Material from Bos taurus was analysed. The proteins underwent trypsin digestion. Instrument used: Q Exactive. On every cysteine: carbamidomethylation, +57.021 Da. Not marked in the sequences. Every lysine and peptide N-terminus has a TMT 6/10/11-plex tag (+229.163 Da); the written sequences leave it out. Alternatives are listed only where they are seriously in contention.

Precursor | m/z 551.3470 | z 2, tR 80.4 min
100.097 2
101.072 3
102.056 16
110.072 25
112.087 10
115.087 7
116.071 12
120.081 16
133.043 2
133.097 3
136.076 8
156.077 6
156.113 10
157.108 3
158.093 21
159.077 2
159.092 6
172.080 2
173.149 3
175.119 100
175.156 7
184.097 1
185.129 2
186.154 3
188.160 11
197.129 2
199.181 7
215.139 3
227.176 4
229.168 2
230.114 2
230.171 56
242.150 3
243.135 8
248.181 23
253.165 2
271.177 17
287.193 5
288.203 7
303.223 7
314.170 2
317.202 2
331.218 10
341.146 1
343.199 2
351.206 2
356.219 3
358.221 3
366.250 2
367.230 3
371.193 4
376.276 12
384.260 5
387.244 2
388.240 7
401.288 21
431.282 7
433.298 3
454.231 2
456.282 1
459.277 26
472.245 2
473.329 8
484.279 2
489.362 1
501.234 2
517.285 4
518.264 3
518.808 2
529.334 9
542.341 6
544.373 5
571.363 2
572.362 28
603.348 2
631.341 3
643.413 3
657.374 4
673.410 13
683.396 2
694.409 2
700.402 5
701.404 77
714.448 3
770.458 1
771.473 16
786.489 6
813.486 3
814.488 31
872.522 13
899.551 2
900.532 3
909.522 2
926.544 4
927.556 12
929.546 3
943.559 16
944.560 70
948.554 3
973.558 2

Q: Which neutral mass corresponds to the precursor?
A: 1100.679 Da. Working: subtract the proton mass 1.00728 from the m/z, then multiply by 2.

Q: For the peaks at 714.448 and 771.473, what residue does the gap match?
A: For a gap of 57.025, the match is glycine (G), with residue mass 57.021.

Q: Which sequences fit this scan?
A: TGALELLR
Confidence in the match: very strong, 99%

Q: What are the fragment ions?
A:
102.056,immonium E
112.087,immonium R-17
157.108,y(1)-18
158.093,y(1)-17
175.119,y(1)
185.129,AL internal
199.181,LL-28 internal
215.139,LE-28 internal
227.176,LL internal
230.171,cleaved tag
242.150,GAL internal
243.135,LE internal
271.177,y(2)-17
288.203,y(2)
303.223,a(1)
314.170,ALE internal
331.218,b(1)
356.219,LEL internal
371.193,GALE internal
384.260,y(3)-17
388.240,b(2)
401.288,y(3)
431.282,a(3)
459.277,b(3)
542.341,precursor-18^2+
572.362,b(4)
643.413,y(5)
673.410,a(5)
683.396,b(5)-18
701.404,b(5)
714.448,y(6)
771.473,y(7)
786.489,a(6)
814.488,b(6)

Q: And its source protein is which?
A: Gelsolin (GSN, Q3SX14), residues 565 to 572.